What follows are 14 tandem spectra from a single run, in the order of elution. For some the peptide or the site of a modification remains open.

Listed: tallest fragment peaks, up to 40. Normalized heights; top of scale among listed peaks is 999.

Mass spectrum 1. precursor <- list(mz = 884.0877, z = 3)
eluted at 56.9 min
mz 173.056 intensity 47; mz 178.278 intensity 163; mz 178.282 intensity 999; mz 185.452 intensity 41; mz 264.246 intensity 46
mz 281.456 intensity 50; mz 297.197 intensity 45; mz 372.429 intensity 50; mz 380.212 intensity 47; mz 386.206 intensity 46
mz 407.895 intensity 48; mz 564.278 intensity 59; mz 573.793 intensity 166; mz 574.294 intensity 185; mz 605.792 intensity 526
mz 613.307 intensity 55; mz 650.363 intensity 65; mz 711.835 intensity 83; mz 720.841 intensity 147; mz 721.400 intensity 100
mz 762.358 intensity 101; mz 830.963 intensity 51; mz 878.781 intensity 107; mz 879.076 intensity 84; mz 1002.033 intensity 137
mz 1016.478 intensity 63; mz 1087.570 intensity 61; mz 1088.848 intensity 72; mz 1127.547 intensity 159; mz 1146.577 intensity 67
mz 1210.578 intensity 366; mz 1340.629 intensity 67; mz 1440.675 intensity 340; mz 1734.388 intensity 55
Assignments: 1016.48 [y7], 1210.58 [y9 +PP], 605.79 [y9++], 762.36 [y12++ +PSE], 650.36 [b6], 721.40 [b7 +A], 1127.55 [b10 +YEN], 564.28 [b10++], 1440.68 [b13 +PSE], 720.84 [b13++], 1146.58 [y9-CH4SO], 573.79 [y9-CH4SO++], 711.84 [b13-H2O++], 574.29 [y9-CH4SO++ isotope]
Peptide: VHITAQAYENPSEPPM[+15.9949]FC[+71.0371]M[+15.9949]LLR (0.60); alternatively none of these (0.40)
Precursor neutral mass: 2649.241 Da

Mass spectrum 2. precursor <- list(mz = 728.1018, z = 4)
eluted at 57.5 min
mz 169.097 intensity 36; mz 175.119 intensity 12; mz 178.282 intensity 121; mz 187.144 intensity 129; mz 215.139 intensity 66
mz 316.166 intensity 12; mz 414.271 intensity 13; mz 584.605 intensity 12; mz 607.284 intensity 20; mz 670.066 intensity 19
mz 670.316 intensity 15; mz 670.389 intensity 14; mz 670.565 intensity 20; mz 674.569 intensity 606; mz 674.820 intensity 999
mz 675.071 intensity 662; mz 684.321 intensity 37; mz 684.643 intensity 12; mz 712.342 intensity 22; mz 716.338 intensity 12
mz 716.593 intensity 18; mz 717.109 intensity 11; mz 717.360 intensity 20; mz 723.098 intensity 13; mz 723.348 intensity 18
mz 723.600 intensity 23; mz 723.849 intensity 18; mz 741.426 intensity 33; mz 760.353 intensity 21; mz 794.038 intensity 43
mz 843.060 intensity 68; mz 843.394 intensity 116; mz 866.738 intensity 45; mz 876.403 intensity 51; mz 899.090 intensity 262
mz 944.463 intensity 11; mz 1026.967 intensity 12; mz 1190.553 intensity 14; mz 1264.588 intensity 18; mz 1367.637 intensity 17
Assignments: 175.12 [y1 +R], 607.28 [y10++], 1367.64 [y12 +PG], 684.32 [y12++], 876.40 [y16++], 584.61 [y16+++], 684.64 [y18+++ +YH], 760.35 [y20+++ +VQ], 1190.55 [y21++ +T], 794.04 [y21+++], 843.06 [y22+++ +F], 866.74 [y23+++ +A], 899.09 [y24+++ +P], 674.57 [y24++++], 215.14 [b2 +TL], 187.14 [a2], 723.60 [parent-H2O++++], 723.85 [parent-NH3++++], 316.17 [int(PAF)], 674.82 [y24++++ isotope], 675.07 [y24++++ 2nd isotope], 843.39 [y22+++ isotope]
Peptide: TLPAFTVQYHPEASPGPEDANHLFDR (0.90)
Cleavages seen: 10 of 25
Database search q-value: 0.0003
Precursor neutral mass: 2908.378 Da

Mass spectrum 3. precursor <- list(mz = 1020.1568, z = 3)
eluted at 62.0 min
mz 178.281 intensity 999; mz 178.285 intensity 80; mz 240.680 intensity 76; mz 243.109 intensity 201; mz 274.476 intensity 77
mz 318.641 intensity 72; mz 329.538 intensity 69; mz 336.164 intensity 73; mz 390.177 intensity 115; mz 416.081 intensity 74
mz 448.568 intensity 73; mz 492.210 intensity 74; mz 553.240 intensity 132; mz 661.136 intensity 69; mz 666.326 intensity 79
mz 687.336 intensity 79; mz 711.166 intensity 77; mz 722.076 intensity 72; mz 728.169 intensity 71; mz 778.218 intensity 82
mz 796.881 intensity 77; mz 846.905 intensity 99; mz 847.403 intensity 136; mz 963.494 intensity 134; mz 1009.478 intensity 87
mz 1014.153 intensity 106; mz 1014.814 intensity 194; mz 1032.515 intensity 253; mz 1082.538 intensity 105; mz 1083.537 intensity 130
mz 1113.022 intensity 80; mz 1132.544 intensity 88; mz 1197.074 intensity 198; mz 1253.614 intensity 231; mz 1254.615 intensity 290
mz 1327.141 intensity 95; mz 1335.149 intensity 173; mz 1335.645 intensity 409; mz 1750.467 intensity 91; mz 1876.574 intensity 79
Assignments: 963.49 [y9], 846.91 [y16++], 1082.54 [y21++], 1197.07 [y23++ +DN], 1253.61 [y24++ +L], 1335.15 [y25++ +Y], 243.11 [b3 +AGN], 390.18 [b4 +F], 553.24 [b5 +Y], 666.33 [b6 +L], 1014.15 [parent-H2O+++], 847.40 [y16++ isotope], 1335.65 [y25++ isotope]
Peptide: AGNFYLDNTGTLVTGDGYHVLNM[Oxidation]NGGTIK (0.90)
Cleavages seen: 7 of 28
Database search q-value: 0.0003
Precursor neutral mass: 3057.449 Da

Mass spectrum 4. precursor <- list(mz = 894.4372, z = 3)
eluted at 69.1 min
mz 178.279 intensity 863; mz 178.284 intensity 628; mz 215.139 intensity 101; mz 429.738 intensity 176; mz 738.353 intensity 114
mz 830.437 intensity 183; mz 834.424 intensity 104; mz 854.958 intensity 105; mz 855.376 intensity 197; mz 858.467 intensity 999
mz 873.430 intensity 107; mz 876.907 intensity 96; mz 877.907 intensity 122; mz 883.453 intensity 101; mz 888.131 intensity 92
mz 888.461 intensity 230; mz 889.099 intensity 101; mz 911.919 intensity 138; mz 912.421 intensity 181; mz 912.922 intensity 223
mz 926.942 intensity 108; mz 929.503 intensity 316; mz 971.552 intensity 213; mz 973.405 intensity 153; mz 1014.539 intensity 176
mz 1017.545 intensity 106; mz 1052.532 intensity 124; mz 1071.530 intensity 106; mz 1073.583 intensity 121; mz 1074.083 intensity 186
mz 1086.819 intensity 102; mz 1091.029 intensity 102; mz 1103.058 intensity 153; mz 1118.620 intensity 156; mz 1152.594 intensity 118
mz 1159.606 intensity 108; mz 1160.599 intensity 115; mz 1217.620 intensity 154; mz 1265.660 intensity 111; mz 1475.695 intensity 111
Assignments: 830.44 [y7], 929.50 [y8 +V], 854.96 [y16++], 1014.54 [y18++ +YR], 1152.59 [y20++ +FE], 973.41 [b7], 876.91 [b15++]
Peptide: TM[Oxidation]EFEYRPGPIMGNIVLADEINR (0.60); alternatively none of these (0.40)
Precursor neutral mass: 2680.290 Da

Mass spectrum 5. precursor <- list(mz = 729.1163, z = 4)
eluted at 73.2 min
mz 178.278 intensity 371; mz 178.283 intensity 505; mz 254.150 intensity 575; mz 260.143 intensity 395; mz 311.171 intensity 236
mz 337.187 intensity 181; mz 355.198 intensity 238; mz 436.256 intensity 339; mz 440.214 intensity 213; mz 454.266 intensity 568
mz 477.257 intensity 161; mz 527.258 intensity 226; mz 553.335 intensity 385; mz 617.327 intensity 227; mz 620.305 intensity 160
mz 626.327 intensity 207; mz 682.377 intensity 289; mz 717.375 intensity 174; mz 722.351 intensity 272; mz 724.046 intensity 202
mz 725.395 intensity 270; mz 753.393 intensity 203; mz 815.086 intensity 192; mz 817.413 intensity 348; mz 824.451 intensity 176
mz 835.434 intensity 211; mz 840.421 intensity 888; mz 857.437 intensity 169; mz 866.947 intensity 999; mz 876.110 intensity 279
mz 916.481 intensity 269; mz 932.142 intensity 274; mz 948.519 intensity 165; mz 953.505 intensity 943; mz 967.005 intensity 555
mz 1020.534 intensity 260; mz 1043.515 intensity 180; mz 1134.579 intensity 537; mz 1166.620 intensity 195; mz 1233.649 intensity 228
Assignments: 824.45 [y7], 1043.52 [y18++], 876.11 [y23+++], 953.51 [y8-H2O], 477.26 [y8-H2O++], 260.14 [a2]
Peptide: C[+71.0371]LNALEIPNRGELAFDDFSIDFSKK (0.60); alternatively none of these (0.40)
Precursor neutral mass: 2912.436 Da

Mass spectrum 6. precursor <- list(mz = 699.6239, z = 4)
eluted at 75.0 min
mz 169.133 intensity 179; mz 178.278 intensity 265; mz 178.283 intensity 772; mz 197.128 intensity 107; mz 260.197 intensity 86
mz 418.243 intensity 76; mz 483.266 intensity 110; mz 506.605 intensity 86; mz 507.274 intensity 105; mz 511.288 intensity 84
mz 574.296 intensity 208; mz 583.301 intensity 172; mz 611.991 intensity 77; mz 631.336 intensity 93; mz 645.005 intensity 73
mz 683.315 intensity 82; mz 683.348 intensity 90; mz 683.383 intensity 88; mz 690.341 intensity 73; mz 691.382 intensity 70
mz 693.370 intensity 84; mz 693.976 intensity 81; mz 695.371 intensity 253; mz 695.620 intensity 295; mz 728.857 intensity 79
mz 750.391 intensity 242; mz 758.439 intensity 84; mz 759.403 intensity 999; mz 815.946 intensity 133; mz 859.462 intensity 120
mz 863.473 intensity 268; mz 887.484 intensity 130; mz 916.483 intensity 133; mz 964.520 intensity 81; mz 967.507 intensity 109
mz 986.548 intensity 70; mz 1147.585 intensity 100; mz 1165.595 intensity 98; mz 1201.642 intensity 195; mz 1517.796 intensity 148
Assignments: 1517.80 [y13], 759.40 [y13++], 506.61 [y13+++], 815.95 [y14++ +I], 859.46 [y15++ +S], 916.48 [y16++ +N], 645.01 [y17+++ +T], 693.37 [b6], 750.39 [b7 +G], 863.47 [b8 +I], 964.52 [b9 +T], 1165.60 [b11 +NS], 583.30 [b11++], 986.55 [y8-H2O], 197.13 [b2-H2O], 574.30 [b11-H2O++], 631.34 [b12-NH3++], 695.37 [parent-NH3++++], 695.62 [parent-NH3++++ isotope]
Peptide: TLNHQVGITNSIPETVSFLELFHAK (0.90)
Cleavages seen: 7 of 24
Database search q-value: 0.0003
Precursor neutral mass: 2794.466 Da

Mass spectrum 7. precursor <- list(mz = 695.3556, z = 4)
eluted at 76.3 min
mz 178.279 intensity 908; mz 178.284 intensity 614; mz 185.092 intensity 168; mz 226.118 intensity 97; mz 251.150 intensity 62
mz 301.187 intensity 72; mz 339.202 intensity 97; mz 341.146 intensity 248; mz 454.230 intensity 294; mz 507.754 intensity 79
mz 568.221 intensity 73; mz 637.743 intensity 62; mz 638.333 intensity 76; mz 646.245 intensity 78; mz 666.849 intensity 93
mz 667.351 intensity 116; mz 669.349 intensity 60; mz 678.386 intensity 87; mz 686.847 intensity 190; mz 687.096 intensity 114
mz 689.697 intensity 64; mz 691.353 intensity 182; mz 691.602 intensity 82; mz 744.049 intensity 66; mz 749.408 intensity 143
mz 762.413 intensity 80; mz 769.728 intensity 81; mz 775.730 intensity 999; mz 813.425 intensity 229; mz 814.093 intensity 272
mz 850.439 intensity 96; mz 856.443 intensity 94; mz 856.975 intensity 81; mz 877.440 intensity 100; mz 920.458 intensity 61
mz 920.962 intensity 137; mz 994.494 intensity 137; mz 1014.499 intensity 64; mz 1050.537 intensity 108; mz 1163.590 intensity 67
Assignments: 762.41 [y6], 877.44 [y7 +D], 1014.50 [y8 +H], 507.75 [y8++], 920.46 [y15++], 1050.54 [y17++ +IF], 775.73 [y19+++ +PQ], 813.43 [y20+++ +L], 341.15 [b3 +DPQ], 454.23 [b4 +L], 1163.59 [b10], 669.35 [y11-NH3++], 185.09 [a2], 339.20 [int(PQL)]
Peptide: DPQLPQIFSHNFVQLHDTFPLER (0.90)
Cleavages seen: 8 of 22
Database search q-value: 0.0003
Precursor neutral mass: 2777.393 Da

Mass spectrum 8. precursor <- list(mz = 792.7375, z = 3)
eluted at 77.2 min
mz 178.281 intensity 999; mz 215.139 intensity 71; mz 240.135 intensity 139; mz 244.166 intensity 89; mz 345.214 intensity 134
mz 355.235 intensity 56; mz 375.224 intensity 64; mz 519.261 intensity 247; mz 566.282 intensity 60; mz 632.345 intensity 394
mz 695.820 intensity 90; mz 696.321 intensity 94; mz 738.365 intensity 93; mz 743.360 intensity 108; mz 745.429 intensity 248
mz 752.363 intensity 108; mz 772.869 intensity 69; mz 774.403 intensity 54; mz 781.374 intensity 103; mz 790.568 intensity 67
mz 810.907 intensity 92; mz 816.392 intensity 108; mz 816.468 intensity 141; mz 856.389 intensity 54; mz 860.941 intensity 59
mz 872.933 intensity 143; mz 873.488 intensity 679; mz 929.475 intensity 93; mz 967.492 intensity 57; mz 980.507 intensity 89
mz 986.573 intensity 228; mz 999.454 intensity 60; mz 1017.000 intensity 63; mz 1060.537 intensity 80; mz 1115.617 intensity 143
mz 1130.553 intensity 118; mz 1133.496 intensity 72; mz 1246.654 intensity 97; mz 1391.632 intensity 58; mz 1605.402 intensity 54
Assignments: 244.17 [y2 +PK], 345.21 [y3 +T], 519.26 [y4 +C[+71.0371]], 632.35 [y5 +I], 745.43 [y6 +L], 816.47 [y7 +A], 873.49 [y8 +G], 986.57 [y9 +L], 1115.62 [y10 +E], 1246.65 [y11 +M], 1130.55 [b10], 695.82 [b12++ +ME], 752.36 [b13++ +L], 816.39 [b15++ +GA], 872.93 [b16++ +L], 929.48 [b17++ +I], 240.14 [b2-H2O], 999.45 [b9-H2O], 743.36 [b13-H2O++], 355.24 [int(LGAL)], 696.32 [b12++ isotope]
Peptide: EKPSEFNQGLMELGALIC[+71.0371]TPK (0.90)
Precursor neutral mass: 2375.191 Da

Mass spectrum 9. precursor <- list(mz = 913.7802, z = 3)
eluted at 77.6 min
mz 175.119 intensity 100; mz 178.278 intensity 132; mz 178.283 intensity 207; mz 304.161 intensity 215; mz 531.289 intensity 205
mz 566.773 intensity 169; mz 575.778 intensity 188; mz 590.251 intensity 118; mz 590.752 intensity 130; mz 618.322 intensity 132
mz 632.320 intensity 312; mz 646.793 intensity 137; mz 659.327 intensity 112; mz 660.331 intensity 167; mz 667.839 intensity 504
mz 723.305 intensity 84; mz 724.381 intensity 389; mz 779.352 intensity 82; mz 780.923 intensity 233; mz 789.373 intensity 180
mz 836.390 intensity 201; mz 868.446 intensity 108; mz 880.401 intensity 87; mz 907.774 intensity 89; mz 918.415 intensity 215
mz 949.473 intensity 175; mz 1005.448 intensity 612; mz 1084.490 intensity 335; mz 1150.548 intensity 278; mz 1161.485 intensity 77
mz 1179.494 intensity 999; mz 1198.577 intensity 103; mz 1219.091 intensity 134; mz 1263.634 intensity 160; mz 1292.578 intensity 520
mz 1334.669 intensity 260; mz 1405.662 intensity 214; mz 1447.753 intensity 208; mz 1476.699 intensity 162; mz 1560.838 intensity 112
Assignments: 175.12 [y1 +R], 304.16 [y2 +E], 531.29 [y4 +NI], 660.33 [y5 +E], 789.37 [y6 +E], 918.42 [y7 +E], 1005.45 [y8 +S], 1179.49 [y9 +C[+71.0371]], 590.25 [y9++], 1292.58 [y10 +I], 646.79 [y10++], 1405.66 [y11 +I], 1476.70 [y12 +A], 723.31 [b6], 836.39 [b7 +I], 949.47 [b8 +L], 1150.55 [b10 +SN], 575.78 [b10++], 1263.63 [b11 +I], 632.32 [b11++], 1334.67 [b12 +A], 667.84 [b12++], 1447.75 [b13 +I], 724.38 [b13++], 1560.84 [b14 +I], 780.92 [b14++], 1161.49 [y9-H2O], 566.77 [b10-H2O++], 659.33 [b12-NH3++], 907.77 [parent-H2O+++], 590.75 [y9++ isotope]
Peptide: NNEHLDILSNIAIIC[+71.0371]SEEENIER (0.90)
Precursor neutral mass: 2738.319 Da

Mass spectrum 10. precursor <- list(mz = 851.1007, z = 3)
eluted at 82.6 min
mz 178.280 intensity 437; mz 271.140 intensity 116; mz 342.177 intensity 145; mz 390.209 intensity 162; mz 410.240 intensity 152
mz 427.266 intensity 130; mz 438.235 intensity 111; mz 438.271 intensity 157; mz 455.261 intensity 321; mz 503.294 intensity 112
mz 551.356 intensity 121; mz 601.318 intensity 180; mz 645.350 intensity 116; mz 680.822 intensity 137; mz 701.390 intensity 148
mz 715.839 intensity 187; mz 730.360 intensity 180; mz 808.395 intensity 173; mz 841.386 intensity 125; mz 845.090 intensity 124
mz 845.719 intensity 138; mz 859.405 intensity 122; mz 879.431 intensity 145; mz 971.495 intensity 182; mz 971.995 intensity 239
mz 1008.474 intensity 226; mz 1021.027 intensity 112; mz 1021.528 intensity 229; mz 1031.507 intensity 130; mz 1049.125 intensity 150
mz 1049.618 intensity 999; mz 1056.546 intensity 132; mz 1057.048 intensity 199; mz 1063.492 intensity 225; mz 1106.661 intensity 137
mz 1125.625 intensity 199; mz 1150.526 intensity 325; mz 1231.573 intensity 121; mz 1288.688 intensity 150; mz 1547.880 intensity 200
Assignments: 601.32 [y5], 730.36 [y6 +E], 859.41 [y7 +E], 1063.49 [y9 +GF], 1150.53 [y10 +S], 1125.63 [b10], 1288.69 [b11 +Y], 701.39 [b12++ +L], 841.39 [y7-H2O], 845.09 [parent-H2O+++]
Peptide: DRLILQESLGYLSGFEEPDIEK (0.90)
Cleavages seen: 7 of 21
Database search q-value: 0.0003
Precursor neutral mass: 2550.280 Da

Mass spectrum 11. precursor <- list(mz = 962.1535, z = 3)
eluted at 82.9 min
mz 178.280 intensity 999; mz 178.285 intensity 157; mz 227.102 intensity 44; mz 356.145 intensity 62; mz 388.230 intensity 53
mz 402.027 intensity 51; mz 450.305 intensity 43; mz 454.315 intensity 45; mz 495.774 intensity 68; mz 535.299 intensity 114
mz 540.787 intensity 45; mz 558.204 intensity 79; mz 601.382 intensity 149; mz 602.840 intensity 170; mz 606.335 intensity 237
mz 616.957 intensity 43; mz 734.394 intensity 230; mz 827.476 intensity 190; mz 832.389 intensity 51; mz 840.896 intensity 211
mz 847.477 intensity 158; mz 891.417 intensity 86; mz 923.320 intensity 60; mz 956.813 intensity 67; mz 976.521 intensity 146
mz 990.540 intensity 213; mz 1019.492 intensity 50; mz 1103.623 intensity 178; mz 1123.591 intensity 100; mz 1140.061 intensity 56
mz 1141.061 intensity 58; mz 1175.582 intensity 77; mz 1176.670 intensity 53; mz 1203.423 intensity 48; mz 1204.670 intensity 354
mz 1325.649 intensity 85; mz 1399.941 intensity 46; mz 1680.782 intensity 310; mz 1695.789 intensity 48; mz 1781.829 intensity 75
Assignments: 388.23 [y3 +NVR], 535.30 [y4 +F], 606.34 [y5 +A], 734.39 [y6 +Q], 847.48 [y7 +L], 976.52 [y8 +E], 1123.59 [y9 +F], 1325.65 [y11 +SD], 1680.78 [y14 +PEE], 840.90 [y14++], 1781.83 [y15 +T], 891.42 [y15++], 454.32 [b4], 601.38 [b5 +F], 827.48 [b7 +PE], 990.54 [b8 +Y], 495.77 [b8++], 1103.62 [b9 +I], 1204.67 [b10 +T], 602.84 [b10++], 1019.49 [b17++], 1140.06 [b19++ +LQ], 1175.58 [b20++ +A], 832.39 [y14-NH3++], 1176.67 [a10], 227.10 [int(PE)], 356.15 [int(PEE)], 558.20 [int(PEESD)]
Peptide: RAILFPEYITPEESDFELQAFNVR (0.99)
Cleavages seen: 14 of 23
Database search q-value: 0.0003
Precursor neutral mass: 2883.439 Da

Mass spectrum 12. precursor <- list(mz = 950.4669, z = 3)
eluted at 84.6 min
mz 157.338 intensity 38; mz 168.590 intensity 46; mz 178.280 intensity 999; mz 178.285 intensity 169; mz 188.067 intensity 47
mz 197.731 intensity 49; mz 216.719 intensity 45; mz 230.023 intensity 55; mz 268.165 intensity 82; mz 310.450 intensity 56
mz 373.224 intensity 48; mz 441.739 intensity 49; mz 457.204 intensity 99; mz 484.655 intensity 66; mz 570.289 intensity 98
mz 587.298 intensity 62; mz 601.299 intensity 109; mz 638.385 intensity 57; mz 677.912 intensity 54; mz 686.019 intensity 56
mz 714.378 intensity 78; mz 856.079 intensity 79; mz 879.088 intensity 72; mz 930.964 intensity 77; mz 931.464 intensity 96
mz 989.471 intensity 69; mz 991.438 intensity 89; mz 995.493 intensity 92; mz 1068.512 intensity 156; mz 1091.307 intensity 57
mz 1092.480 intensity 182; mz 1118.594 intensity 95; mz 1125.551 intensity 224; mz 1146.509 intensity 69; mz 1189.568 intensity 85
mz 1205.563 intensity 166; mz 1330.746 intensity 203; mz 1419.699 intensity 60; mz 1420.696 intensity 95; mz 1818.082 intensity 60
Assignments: 587.30 [y5], 991.44 [y9], 1092.48 [y10 +T], 1205.56 [y11 +I], 1419.70 [y13 +TL], 930.96 [y18++], 1068.51 [y20++ +M[Oxidation]Q], 1189.57 [y22++ +EL], 879.09 [y24+++ +AW], 601.30 [b5], 714.38 [b6 +L], 989.47 [b8 +M[Oxidation]Q], 268.17 [b3-H2O], 931.46 [y18++ isotope], 1420.70 [y13 isotope]
Peptide: LTAWELM[Oxidation]QGGIDVTLITDSMAAHTMK (0.90)
Cleavages seen: 10 of 25
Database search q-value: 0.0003
Precursor neutral mass: 2848.379 Da

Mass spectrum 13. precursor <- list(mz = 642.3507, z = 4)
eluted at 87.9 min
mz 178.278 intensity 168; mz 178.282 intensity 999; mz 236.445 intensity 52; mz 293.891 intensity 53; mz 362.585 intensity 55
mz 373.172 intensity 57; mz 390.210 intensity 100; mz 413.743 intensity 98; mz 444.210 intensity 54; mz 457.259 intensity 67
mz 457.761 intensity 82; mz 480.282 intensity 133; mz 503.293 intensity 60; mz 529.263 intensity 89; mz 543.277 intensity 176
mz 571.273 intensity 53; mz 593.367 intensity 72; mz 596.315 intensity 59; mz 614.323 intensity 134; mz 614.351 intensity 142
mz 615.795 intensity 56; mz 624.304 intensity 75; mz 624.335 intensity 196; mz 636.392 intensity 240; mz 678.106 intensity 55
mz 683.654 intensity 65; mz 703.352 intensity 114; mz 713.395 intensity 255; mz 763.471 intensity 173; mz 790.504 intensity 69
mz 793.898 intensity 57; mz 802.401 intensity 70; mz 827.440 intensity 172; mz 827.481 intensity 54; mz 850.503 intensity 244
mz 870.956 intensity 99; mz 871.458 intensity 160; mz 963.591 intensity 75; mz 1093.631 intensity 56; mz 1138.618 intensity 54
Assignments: 480.28 [y4], 593.37 [y5 +L], 763.47 [y7 +GL], 850.50 [y8 +S], 963.59 [y9 +I], 827.44 [y15++], 870.96 [y16++ +S], 614.32 [b6], 713.40 [b7 +V], 413.74 [b8++ +L], 457.26 [b9++ +S], 802.40 [b15++], 596.32 [b6-H2O], 871.46 [y16++ isotope]
Peptide: RAEIGSVLSPSEFTEISGLLYAVK (0.90)
Cleavages seen: 9 of 23
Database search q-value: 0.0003
Precursor neutral mass: 2565.374 Da

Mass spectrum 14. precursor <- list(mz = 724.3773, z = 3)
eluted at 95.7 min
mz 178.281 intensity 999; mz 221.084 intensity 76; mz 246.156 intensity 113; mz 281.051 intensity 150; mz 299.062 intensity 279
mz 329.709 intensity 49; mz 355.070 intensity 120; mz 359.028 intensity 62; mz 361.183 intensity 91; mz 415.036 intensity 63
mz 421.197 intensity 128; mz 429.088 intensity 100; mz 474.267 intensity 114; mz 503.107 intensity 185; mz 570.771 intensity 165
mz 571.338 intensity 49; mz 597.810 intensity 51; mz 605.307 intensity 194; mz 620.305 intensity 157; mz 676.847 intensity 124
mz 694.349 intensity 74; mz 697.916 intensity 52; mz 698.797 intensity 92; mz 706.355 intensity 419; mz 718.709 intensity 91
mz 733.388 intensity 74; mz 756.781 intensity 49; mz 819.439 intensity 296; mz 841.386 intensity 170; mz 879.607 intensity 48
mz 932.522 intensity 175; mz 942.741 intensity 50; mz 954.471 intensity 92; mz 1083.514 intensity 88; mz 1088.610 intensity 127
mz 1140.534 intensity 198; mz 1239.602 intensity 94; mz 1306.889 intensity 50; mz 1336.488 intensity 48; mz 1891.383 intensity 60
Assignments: 246.16 [y2 +AR], 361.18 [y3 +D], 474.27 [y4 +L], 605.31 [y5 +M], 706.36 [y6 +T], 819.44 [y7 +L], 932.52 [y8 +L], 1088.61 [y10 +GV], 694.35 [b6], 841.39 [b7 +M[Oxidation]], 421.20 [b7++], 954.47 [b8 +I], 1083.51 [b9 +E], 1140.53 [b10 +G], 570.77 [b10++], 1239.60 [b11 +V], 620.31 [b11++], 676.85 [b12++ +L], 733.39 [b13++ +L], 718.71 [parent-NH3+++]
Peptide: HLNTDLM[Oxidation]IEGVLLTMLDAR (0.99)
Cleavages seen: 12 of 18
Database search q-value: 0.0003
Precursor neutral mass: 2170.110 Da

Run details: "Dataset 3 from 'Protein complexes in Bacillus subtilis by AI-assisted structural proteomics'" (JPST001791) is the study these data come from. The sample was prepared from Bacillus subtilis subsp. subtilis str. 168. In-cell crosslinking mass spectrometry with the cleavable crosslinker DSSO was used to map protein-protein interactions in Bacillus subtilis. For this dataset the soluble proteome of crosslinked cells was separated by protein size exclusion chromatography into pools, each digested, with crosslinked peptides enriched and fractionated by cation exchange and peptide size exclusion chromatography before LC-MS; results were used to validate AlphaFold-Multimer models. The sample: strain: 168; material: cells, soluble proteome; treatment: in-cell crosslinking with DSSO; extract: crosslinked peptides enriched by cation exchange and size exclusion chromatography. Protein digestion was performed with trypsin. Instrument: Orbitrap Fusion Lumos.